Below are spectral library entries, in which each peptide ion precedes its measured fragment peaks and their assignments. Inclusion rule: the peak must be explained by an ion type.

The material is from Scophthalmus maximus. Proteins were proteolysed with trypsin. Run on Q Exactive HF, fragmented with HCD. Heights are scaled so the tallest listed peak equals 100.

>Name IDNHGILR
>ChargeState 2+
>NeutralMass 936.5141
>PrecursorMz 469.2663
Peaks
110.071 ... 40 <H immonium> / 175.119 ... 44 <y1> / 199.180 ... 6 <int(IL-28)> / 201.123 ... 21 <a2> / 224.114 ... 8 <int(NH-28)> / 227.175 ... 5 <int(IL)> / 229.118 ... 21 <b2> / 252.109 ... 13 <int(NH)>
288.202 ... 12 <y2> / 298.187 ... 57 <y5^2+> / 343.161 ... 7 <b3> / 346.694 ... 27 <y6-17^2+> / 355.209 ... 72 <y6^2+> / 401.284 ... 9 <y3> / 403.717 ... 9 <y7-18^2+> / 404.209 ... 38 <y7-17^2+>
412.722 ... 100 <y7^2+> / 452.224 ... 25 <a4> / 458.309 ... 98 <y4> / 460.258 ... 16 <precursor-18^2+> / 460.754 ... 41 <precursor-17^2+> / 480.220 ... 6 <b4> / 595.369 ... 50 <y5> / 650.327 ... 14 <b6>
692.389 ... 6 <y6-17> / 709.414 ... 41 <y6> / 807.409 ... 14 <y7-17> / 824.436 ... 55 <y7>
Assignment confidence: very strong

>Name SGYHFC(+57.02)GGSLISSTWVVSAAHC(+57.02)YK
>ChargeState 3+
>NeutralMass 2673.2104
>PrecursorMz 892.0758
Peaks
110.071 ... 18 <H immonium> / 120.081 ... 14 <F immonium> / 129.103 ... 9 <y1-18> / 136.076 ... 12 <Y immonium> / 147.113 ... 12 <y1> / 159.092 ... 72 <W immonium> / 445.181 ... 15 <b4> / 468.225 ... 10 <y8^2+>
470.207 ... 13 <y3> / 517.762 ... 7 <y9^2+> / 524.721 ... 10 <b10-18^2+> / 533.725 ... 16 <b10^2+> / 590.266 ... 18 <b11^2+> / 592.253 ... 9 <b5> / 607.266 ... 20 <y4> / 610.795 ... 12 <y10^2+>
624.777 ... 9 <b12-18^2+> / 633.785 ... 18 <b12^2+> / 678.300 ... 21 <y5> / 718.821 ... 11 <b14-18^2+> / 719.319 ... 13 <b14-18^2+ 13C> / 749.341 ... 21 <y6> / 752.287 ... 7 <b6> / 811.854 ... 28 <b15-18^2+>
836.373 ... 80 <y7> / 866.335 ... 6 <b8> / 935.444 ... 100 <y8> / 1034.509 ... 62 <y9> / 1048.436 ... 12 <b10-18> / 1066.444 ... 42 <b10> / 1179.528 ... 32 <b11> / 1220.593 ... 32 <y10>
1266.572 ... 8 <b12> / 1321.645 ... 10 <y11> / 1335.569 ... 8 <b13-18> / 1408.671 ... 7 <y12> / 1409.663 ... 9 <y12 13C> / 1436.630 ... 21 <b14-18> / 1454.643 ... 13 <b14> / 1495.703 ... 22 <y13>
Assignment confidence: very strong

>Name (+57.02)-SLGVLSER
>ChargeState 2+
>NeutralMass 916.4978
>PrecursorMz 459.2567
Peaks
117.066 ... 17 <a1> / 175.119 ... 11 <y1> / 230.150 ... 57 <a2> / 240.135 ... 3 <b2-18> / 258.144 ... 10 <b2> / 315.166 ... 4 <b3> / 391.194 ... 5 <y3> / 450.249 ... 4 <precursor-18^2+>
504.279 ... 20 <y4> / 603.346 ... 7 <y5> / 660.367 ... 100 <y6> / 773.451 ... 7 <y7>
Assignment confidence: strong